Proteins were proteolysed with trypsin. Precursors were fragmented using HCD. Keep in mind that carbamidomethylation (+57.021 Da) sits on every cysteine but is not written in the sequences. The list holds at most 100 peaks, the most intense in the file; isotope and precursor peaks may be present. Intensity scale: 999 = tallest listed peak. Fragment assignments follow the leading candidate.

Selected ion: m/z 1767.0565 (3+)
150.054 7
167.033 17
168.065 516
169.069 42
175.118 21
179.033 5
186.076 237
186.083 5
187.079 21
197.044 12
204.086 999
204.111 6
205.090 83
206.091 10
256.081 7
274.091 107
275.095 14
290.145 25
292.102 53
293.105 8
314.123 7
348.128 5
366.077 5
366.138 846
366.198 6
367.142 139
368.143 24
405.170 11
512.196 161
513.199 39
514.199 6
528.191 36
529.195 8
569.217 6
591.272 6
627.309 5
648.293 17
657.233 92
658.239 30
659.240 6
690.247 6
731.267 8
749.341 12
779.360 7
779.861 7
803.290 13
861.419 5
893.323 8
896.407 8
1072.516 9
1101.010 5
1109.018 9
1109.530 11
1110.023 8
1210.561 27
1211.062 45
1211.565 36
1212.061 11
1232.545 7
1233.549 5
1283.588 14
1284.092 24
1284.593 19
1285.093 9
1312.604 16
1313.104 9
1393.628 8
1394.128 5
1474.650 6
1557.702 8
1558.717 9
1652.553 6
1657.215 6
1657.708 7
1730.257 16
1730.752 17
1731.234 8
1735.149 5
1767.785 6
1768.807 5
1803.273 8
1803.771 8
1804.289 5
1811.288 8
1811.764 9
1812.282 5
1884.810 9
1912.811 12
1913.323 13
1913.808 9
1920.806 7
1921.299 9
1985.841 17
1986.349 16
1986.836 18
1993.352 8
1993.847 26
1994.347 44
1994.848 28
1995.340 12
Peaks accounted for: 175.118 (y(1) +R) | 290.145 (y(2) +D) | 405.170 (y(3) +D) | 648.293 (y(6) +GSV) | 749.341 (y(7) +T) | 168.065 (HexNAc-2H2O oxonium) | 186.076 (HexNAc-H2O oxonium) | 204.086 (HexNAc oxonium) | 274.091 (NeuAc-H2O oxonium) | 292.102 (NeuAc oxonium) | 366.138 (HexHexNAc oxonium) | 512.196 (HexHexNAcFuc oxonium) | 528.191 (Hex2HexNAc oxonium) | 657.233 (HexHexNAcNeuAc oxonium) | 1210.561 (Y1++) | 1283.588 (Y1+Fuc++) | 169.069 (HexNAc-2H2O oxonium iso1) | 187.079 (HexNAc-H2O oxonium iso1) | 205.090 (HexNAc oxonium iso1) | 206.091 (HexNAc oxonium iso2) | 275.095 (NeuAc-H2O oxonium iso1) | 293.105 (NeuAc oxonium iso1) | 367.142 (HexHexNAc oxonium iso1) | 368.143 (HexHexNAc oxonium iso2) | 513.199 (HexHexNAcFuc oxonium iso1) | 514.199 (HexHexNAcFuc oxonium iso2) | 529.195 (Hex2HexNAc oxonium iso1) | 658.239 (HexHexNAcNeuAc oxonium iso1) | 659.240 (HexHexNAcNeuAc oxonium iso2) | 1211.062 (Y1++ iso1) | 1211.565 (Y1++ iso2) | 1212.061 (Y1++ iso3) | 1284.092 (Y1+Fuc++ iso1) | 1284.593 (Y1+Fuc++ iso2) | 1285.093 (Y1+Fuc++ iso3)
Potential peptides:
1) SLGSGGSVSQLFSN(+3081.09)FTGSVDDR selected as M+1 [90%]
Chemical formula: C211H337N35O121
Share of listed intensity explained: 86%
Cleavages seen: 5 of 21
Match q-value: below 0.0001
Neutral mass: 5298.148 Da (M+1 peak)